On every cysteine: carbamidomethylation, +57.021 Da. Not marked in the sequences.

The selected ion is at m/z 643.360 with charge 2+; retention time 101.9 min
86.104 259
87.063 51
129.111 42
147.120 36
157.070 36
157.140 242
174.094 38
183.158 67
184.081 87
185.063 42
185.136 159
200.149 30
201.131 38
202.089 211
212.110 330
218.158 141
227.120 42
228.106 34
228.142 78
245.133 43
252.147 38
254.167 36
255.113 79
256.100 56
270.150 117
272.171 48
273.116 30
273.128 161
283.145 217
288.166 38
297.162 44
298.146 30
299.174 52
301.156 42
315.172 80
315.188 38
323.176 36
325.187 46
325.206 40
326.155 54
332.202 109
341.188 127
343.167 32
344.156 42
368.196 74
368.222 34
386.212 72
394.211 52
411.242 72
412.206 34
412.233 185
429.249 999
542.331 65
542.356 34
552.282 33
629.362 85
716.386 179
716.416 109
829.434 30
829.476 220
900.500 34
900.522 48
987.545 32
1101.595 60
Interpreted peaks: y4 at 429.25, y5 at 542.33, y6 at 629.36, y6^2+ at 315.19, y7 at 716.39, y8 at 829.48, y9 at 900.52, y10 at 987.55, y11 at 1101.60, b3 at 299.17, y3-NH3 at 315.17, b4-H2O at 368.20, int(LPN) at 325.19
First choice: AINSAISSLPNAK
Confidence in the match: 99%
Monoisotopic mass: 1284.7038 Da
Bond coverage: 8 of 12
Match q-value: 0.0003
Order not shown by the fragments: A1-I2, P10-K13

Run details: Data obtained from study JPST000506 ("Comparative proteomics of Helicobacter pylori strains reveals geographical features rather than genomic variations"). The sample: organism: Helicobacter pylori. Digestion: trypsin.